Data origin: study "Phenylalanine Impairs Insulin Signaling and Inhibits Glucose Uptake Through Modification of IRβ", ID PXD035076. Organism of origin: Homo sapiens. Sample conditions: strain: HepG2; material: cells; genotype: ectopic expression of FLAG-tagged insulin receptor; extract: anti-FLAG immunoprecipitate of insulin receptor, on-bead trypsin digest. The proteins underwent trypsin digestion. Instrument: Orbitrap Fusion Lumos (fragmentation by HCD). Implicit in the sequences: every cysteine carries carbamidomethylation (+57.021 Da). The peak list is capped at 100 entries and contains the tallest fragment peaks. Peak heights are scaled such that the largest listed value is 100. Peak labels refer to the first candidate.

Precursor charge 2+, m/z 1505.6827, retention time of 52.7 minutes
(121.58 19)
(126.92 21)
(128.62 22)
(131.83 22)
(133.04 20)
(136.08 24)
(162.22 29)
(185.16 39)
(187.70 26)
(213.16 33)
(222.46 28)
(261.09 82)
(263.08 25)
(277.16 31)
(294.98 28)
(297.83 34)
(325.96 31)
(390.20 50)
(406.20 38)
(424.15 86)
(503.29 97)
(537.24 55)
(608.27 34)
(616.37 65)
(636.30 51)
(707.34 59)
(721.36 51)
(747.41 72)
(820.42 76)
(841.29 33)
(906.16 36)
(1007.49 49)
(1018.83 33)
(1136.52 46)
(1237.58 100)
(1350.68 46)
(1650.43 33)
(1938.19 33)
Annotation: 390.20 -> y(3) +NEK, 503.29 -> y(4) +L, 616.37 -> y(5) +L, 747.41 -> y(6) +M, 1007.49 -> y(8) +ME, 1136.52 -> y(9) +E, 1237.58 -> y(10) +T, 1350.68 -> y(11) +I, 213.16 -> b(2) +LV, 636.30 -> b(5) +MEY, 820.42 -> b(7) +LA, 185.16 -> a(2), 261.09 -> int(ME), 406.20 -> int(EYL), 424.15 -> int(MEY), 537.24 -> int(MEYL), 133.04 -> imm(C(cam)), 136.08 -> imm(Y)
Ranking:
* LVMEYLAICDECYITEMEMLLNEK, probability 90%
Modifications: only the fixed ones | Theoretical neutral mass: 3009.3554 Da | Mass error: -1.5 ppm | Explained intensity: 62% | Bonds covered: 11 of 23 | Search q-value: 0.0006 | Species: Homo sapiens | Observed mass: 3009.351 Da | Order taken from the database: L1-V2, M3-Y5, L6-A7, I8-Y13, M17-E18, N22-K24